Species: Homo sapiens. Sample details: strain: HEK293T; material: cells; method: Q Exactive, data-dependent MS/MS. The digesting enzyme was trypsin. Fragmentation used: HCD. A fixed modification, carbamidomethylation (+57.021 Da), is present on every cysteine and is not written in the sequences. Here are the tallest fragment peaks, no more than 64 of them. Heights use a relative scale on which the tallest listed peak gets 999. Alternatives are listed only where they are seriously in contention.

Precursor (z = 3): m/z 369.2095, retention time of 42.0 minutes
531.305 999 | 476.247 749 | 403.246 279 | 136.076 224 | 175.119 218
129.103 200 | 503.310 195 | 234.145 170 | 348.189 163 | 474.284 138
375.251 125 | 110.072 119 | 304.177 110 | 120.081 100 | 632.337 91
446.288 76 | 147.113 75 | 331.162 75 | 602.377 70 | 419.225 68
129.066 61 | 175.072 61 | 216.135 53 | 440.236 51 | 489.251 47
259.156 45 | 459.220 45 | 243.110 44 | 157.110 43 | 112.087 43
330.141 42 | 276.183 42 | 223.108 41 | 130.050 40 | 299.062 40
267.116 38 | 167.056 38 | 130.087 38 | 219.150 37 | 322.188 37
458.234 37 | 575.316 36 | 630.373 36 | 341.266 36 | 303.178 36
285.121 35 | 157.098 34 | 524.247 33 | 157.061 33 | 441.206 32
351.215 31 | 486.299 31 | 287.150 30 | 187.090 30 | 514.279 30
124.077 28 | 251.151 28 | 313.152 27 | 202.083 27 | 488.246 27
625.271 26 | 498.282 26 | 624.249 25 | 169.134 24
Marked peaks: 147.113 -> y1, 234.145 -> y2, 348.189 -> y3, 419.225 -> y4, 476.247 -> y5, 575.316 -> y6, 632.337 -> y7, 304.177 -> b2, 403.246 -> b3, 474.284 -> b4, 531.305 -> b5, 630.373 -> b6, 129.103 -> y1-H2O, 130.087 -> y1-NH3, 216.135 -> y2-H2O, 331.162 -> y3-NH3, 458.234 -> y5-H2O, 459.220 -> y5-NH3, 287.150 -> b2-NH3, 514.279 -> b5-NH3, 276.183 -> a2, 375.251 -> a3, 446.288 -> a4, 503.310 -> a5, 602.377 -> a6, 129.066 -> internal-AG, 157.098 -> internal-GV, 202.083 -> internal-NS, 243.110 -> internal-GAN, 330.141 -> internal-GANS, 112.087 -> immonium R-NH3, 120.081 -> immonium F
Putative IDs: {"RFVAGVGANSK": "99%"}
Modified residues: none
Formula: C48H80N16O14
Precursor error: +2.4 ppm
From protein: GTP-binding protein 10 (GTPBP10, A4D1E9)
Protein positions: 66-76
Taxon: Homo sapiens
Measured neutral mass: 1104.607 Da
Stretches of unproven order: R1-F2